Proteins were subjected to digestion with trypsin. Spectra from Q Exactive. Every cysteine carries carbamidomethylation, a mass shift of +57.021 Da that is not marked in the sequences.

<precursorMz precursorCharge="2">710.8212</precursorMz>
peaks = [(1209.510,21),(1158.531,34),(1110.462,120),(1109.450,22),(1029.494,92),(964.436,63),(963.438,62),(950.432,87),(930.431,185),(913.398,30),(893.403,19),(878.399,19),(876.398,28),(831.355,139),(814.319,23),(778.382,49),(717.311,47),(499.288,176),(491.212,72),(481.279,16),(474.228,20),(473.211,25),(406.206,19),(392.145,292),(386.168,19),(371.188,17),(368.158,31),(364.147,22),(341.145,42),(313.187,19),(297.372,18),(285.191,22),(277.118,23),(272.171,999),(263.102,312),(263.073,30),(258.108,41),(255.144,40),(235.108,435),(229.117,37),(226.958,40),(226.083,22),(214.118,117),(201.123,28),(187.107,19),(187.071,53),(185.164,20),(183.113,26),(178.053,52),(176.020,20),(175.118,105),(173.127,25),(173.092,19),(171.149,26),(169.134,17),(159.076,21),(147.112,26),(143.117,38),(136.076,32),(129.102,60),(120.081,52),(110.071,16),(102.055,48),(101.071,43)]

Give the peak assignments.
102.06 immonium E, 120.08 immonium F, 175.12 y1, 201.12 EV-28 internal, 214.12 VN internal, 229.12 EV internal, 235.11 a2, 255.14 y2-17, 263.10 b2, 272.17 y2, 277.12 FE internal, 313.19 VVN internal, 364.15 a3, 392.15 b3, 474.23 y4, 491.21 b4, 717.31 y6, 831.36 y7, 913.40 y8-17, 930.43 y8, 1029.49 y9, 1158.53 y10

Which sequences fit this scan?
#1 DFEVVNNESDPR | near certain, 99%

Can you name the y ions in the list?
y1, y2, y4, y6, y7, y8, y9 and y10.

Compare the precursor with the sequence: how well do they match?
The deviation from the calculated m/z of 710.8206 is +0.9 ppm.

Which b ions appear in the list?
b2, b3 and b4.

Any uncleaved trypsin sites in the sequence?
Missed cleavages: none.